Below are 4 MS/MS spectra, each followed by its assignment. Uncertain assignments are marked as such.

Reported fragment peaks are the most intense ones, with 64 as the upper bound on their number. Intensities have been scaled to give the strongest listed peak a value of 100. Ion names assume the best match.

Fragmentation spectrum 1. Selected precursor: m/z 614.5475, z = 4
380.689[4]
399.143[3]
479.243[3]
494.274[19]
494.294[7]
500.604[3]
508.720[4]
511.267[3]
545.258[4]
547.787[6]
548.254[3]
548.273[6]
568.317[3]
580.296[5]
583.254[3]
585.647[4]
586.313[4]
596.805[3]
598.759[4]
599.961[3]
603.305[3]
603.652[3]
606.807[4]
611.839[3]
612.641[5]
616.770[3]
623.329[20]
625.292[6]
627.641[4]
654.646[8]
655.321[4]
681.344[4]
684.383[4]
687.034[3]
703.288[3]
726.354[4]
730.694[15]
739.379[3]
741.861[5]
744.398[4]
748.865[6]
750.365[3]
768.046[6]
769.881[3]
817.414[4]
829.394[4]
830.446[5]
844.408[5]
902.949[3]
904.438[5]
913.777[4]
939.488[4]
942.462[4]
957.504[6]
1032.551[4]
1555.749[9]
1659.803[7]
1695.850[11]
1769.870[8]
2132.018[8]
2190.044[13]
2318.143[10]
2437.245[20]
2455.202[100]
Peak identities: 494.27 = y4, 380.69 = y6(2+), 844.41 = b7, 479.24 = b8(2+), 654.65 = b17(3+)
Call: [+57.0215]-HKGSFETIHIQDSTGHEFATR, doubtful, 15% or HK[+57.0215]GSFETIHIQDSTGHEFATR, doubtful, 10% or H[+57.0215]KGSFETIHIQDSTGHEFATR, doubtful, 5%

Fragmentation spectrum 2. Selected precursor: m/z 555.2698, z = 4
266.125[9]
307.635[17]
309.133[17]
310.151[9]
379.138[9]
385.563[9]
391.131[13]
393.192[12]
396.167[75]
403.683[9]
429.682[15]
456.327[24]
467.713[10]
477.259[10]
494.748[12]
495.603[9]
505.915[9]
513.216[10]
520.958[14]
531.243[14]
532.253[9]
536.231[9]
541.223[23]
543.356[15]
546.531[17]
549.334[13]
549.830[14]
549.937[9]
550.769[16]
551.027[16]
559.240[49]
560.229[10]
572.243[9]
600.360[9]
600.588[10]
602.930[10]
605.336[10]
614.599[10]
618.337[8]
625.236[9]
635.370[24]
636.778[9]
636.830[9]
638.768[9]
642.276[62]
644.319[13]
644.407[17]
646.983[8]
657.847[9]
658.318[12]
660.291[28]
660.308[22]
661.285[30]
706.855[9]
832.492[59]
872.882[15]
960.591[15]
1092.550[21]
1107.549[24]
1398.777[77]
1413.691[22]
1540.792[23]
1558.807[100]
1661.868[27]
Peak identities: 456.33 = y4, 543.36 = y5, 644.41 = y6, 832.49 = y8, 960.59 = y9, 549.33 = y10(2+), 635.37 = y12(2+), 1398.78 = y13, 1558.81 = y14, 309.13 = b2, 396.17 = b3, 559.24 = b4, 660.29 = b5, 1540.79 = y14-H2O, 379.14 = b3-NH3, 541.22 = b4-H2O, 642.28 = b5-H2O, 872.88 = b15-H2O(2+), 550.77 = prec-H2O(4+), 551.03 = prec-NH3(4+), 391.13 = int TC[+57.0215]E, 549.83 = y10(2+)+i
Call: [+57.0215]-HNSYTC[+57.0215]EATHKTSTSPIVK, leaning, 70% or H[+57.0215]NSYTC[+57.0215]EATHKTSTSPIVK, doubtful, 5%

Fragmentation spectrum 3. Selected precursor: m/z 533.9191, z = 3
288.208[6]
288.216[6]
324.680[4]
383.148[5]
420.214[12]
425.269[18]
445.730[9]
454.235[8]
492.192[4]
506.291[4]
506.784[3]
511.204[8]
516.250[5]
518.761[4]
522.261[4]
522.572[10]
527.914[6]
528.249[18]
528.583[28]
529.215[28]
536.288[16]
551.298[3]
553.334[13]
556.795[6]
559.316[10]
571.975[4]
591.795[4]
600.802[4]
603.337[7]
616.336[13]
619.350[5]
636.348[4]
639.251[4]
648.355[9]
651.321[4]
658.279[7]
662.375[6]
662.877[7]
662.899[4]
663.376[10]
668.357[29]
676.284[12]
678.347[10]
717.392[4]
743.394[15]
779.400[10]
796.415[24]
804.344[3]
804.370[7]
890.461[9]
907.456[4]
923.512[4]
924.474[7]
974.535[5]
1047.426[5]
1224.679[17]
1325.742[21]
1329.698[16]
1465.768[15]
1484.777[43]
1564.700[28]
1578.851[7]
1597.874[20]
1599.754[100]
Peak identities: 288.21 = y2, 425.27 = y3, 553.33 = y4, 668.36 = y5, 796.42 = y6, 924.47 = y7, 600.80 = y9(2+), 529.22 = b4, 676.28 = b5, 804.34 = b6, 1047.43 = b8, 651.32 = y5-NH3, 779.40 = y6-NH3, 907.46 = y7-NH3, 454.24 = y7-NH3(2+), 591.80 = y9-H2O(2+), 383.15 = b3-NH3, 511.20 = b4-H2O, 658.28 = b5-H2O, 527.91 = prec-H2O(3+), 528.25 = prec-NH3(3+), 1599.75 = prec, 516.25 = int Q[-17.0265]KEF, 528.58 = prec-NH3(3+)+i
Call: C[+57.0215]Q[-17.0265]KEFQQDQHLR, leaning, 75%

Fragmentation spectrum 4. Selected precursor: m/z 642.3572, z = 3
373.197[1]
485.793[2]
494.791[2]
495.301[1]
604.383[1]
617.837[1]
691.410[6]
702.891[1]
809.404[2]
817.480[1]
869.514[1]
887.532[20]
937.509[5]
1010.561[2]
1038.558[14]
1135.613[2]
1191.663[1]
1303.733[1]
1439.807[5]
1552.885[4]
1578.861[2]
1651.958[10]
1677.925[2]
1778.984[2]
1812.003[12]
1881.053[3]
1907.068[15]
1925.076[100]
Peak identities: 604.38 = y5, 691.41 = y6, 887.53 = y8, 494.79 = y9(2+), 1439.81 = y12, 1552.89 = y13, 1651.96 = y14, 1812.00 = y15, 373.20 = b3, 809.40 = b6, 937.51 = b7, 1038.56 = b8, 1135.61 = b9, 617.84 = b10(2+), 1578.86 = b13, 1677.93 = b14, 1778.98 = b15, 869.51 = y8-H2O, 485.79 = y9-H2O(2+), 817.48 = y14-H2O(2+), 1010.56 = a8, 1925.08 = prec
Call: LC[+57.0215]VLH[+57.0215]EKTPVSEKVTK, tentative, 50% or LC[+57.0215]VLHE[+57.0215]KTPVSEKVTK, doubtful, 15% or LC[+57.0215]VLHEK[+57.0215]TPVSEKVTK, doubtful, 10%

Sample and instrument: The analysed material came from Arabidopsis thaliana. The study seeks proteins that interact with the kinase BSK1 in Arabidopsis. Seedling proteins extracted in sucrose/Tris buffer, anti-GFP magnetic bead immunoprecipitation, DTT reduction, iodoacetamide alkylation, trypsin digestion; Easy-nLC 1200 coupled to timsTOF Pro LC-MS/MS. The sample: material: seedlings; time: 10 days; extract: anti-GFP immunoprecipitation. Protein cleavage by trypsin. Instrument: timsTOF Pro, CID.